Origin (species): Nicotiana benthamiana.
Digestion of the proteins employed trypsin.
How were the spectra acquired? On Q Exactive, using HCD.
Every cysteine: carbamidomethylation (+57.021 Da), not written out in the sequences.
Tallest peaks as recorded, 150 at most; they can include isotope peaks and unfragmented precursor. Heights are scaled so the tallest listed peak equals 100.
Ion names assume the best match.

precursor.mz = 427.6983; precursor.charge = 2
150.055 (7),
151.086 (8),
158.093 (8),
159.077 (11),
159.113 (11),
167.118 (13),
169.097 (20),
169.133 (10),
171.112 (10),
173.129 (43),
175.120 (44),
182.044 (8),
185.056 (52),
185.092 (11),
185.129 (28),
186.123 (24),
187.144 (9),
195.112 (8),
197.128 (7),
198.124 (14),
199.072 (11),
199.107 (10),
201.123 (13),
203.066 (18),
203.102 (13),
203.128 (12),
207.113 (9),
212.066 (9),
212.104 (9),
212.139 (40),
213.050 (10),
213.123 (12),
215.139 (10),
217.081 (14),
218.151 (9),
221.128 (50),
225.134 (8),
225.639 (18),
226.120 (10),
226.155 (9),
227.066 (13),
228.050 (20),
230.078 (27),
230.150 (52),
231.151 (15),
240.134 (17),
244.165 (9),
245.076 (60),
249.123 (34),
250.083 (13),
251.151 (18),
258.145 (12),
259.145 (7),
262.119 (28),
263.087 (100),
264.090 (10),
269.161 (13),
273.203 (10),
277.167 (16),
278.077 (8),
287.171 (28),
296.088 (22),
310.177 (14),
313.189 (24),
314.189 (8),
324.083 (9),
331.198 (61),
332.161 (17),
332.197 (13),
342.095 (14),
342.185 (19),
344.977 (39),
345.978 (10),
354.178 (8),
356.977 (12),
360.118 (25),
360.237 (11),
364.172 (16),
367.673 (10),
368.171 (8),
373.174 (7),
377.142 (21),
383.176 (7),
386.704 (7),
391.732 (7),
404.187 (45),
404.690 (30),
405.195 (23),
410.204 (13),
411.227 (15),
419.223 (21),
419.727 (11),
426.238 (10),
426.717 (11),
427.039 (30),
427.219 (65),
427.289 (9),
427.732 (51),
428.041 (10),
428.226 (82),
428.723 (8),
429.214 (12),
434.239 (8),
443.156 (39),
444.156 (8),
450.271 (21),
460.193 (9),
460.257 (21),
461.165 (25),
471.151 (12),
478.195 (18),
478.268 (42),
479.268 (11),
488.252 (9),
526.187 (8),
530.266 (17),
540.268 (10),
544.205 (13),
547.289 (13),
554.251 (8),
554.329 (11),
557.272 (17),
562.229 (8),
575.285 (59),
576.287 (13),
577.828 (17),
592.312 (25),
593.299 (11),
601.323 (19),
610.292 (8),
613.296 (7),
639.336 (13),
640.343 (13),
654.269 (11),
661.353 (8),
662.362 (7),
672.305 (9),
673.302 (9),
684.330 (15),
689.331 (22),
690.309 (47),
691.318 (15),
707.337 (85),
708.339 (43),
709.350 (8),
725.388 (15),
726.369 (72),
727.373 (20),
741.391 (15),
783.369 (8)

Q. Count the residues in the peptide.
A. A total of 7 residues.

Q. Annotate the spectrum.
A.
y2: 263.09
b2: 230.15
b3: 331.20
b4: 478.27
b5: 592.31
b6: 707.34
y2-H2O: 245.08
b2-H2O: 212.14
b2-NH3: 213.12
b3-H2O: 313.19
b4-H2O: 460.26
b5-NH3: 575.29
b6-H2O: 689.33
b6-NH3: 690.31
a4: 450.27
int. TFND: 478.20
y2 isotope: 264.09
b3-H2O isotope: 314.19
b4 isotope: 479.27
b5-NH3 isotope: 576.29
b6-NH3 isotope: 691.32
b6 isotope: 708.34

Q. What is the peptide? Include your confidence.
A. KTTFNDE 90%
Probable second peptide in the scan: KSVETYK [z=2] - y2 310.18, y3 411.23, y4 540.27, y5 639.34, y6 726.37